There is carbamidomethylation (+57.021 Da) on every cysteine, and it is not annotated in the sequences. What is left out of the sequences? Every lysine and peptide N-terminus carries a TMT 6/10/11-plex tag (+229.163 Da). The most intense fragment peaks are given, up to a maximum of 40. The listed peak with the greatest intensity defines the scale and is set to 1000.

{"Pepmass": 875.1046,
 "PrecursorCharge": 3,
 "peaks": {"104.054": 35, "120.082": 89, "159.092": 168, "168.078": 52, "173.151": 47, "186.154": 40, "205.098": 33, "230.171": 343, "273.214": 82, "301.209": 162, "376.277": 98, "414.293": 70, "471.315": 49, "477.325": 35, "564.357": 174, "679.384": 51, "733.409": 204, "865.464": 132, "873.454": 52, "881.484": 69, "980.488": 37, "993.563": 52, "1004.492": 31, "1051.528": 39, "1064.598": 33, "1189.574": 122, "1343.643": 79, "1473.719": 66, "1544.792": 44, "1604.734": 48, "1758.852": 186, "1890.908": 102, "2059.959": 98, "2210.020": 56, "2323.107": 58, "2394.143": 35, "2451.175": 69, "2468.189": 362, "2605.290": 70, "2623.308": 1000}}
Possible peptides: {"ALGFDFIASEGNVADWDSTK plus a sodium ion in place of a proton (+21.982 Da), site not determined": "90%"}
Annotation: 120.082: imm F | 159.092: imm W | 205.098: internal GF | 230.171: tag ion | 273.214: a1 | 301.209: b1 | 376.277: y1 | 414.293: b2 | 471.315: b3 | 477.325: y2 | 564.357: y3 | 679.384: y4 | 733.409: b5 | 865.464: y5 | 980.488: y6 | 993.563: b7 | 1051.528: y7 | 1064.598: b8 | 1473.719: b12 | 1758.852: b15 | 1890.908: y15 | 2059.959: b17 | 2210.020: y18 | 2323.107: y19 | 2623.308: precursor

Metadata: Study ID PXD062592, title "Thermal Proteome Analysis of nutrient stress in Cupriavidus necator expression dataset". Organism of origin: Cupriavidus necator H16. Proteins were proteolysed with trypsin. Acquisition was done on Q Exactive. Where isotope peaks gave a fragment's charge, it was converted to its singly charged m/z.